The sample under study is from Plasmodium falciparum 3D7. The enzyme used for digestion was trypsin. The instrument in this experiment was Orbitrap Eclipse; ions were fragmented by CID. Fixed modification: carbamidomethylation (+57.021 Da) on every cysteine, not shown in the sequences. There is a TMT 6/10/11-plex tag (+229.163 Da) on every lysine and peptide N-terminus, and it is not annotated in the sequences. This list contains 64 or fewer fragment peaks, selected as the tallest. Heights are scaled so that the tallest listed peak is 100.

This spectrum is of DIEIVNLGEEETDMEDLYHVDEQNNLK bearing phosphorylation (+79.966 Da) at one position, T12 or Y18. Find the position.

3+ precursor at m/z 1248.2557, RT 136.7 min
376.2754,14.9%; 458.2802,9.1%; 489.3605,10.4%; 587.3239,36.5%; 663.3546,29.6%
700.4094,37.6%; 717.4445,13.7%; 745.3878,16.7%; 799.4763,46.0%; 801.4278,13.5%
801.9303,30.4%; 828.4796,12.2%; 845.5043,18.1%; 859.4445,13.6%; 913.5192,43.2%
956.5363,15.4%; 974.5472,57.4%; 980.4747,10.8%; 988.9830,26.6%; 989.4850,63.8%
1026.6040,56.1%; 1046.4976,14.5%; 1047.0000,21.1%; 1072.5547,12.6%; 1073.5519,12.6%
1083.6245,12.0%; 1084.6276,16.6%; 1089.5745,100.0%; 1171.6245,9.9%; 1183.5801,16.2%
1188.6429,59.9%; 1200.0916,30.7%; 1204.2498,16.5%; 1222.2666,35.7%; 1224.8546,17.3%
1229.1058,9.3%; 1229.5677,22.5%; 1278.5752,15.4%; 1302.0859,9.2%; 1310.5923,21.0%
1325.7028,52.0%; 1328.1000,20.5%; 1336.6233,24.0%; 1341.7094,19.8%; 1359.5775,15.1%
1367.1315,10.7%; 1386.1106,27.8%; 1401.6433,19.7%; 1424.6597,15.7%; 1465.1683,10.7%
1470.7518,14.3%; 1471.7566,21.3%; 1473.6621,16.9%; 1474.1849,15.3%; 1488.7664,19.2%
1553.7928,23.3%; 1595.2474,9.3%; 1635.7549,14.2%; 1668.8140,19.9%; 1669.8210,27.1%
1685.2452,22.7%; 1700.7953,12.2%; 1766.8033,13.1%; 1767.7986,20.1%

Ion evidence (y14²⁺ at 988.9830, y15²⁺ at 1046.4976 and y10 at 1488.7664) fits T12, not Y18. Site = T12; peptide = DIEIVNLGEEET(ph)DMEDLYHVDEQNNLK.

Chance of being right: 99%
Fragment matches: 376.2754 -> y1 | 458.2802 -> b2 | 489.3605 -> y2 | 587.3239 -> b3 | 663.3546 -> y9²⁺ | 700.4094 -> b4 | 717.4445 -> y4 | 799.4763 -> b5 | 801.4278 -> y11²⁺ | 828.4796 -> y5-NH3 | 845.5043 -> y5 | 913.5192 -> b6 | 956.5363 -> y6-H2O | 974.5472 -> y6 | 980.4747 -> y14-NH3²⁺ | 988.9830 -> y14²⁺ | 1026.6040 -> b7 | 1046.4976 -> y15²⁺ | 1047.0000 -> y15²⁺ iso1 | 1072.5547 -> y7-NH3 | 1073.5519 -> y7-NH3 iso1 | 1083.6245 -> b8 | 1089.5745 -> y7 | 1171.6245 -> y8-NH3 | 1188.6429 -> y8 | 1325.7028 -> y9 | 1341.7094 -> b10 | 1470.7518 -> b11 | 1471.7566 -> b11 iso1 | 1488.7664 -> y10 | 1553.7928 -> b12-H3PO4 | 1668.8140 -> b13-H3PO4 | 1669.8210 -> b13-H3PO4 iso1 | 1766.8033 -> b13 | 1767.7986 -> b13 iso1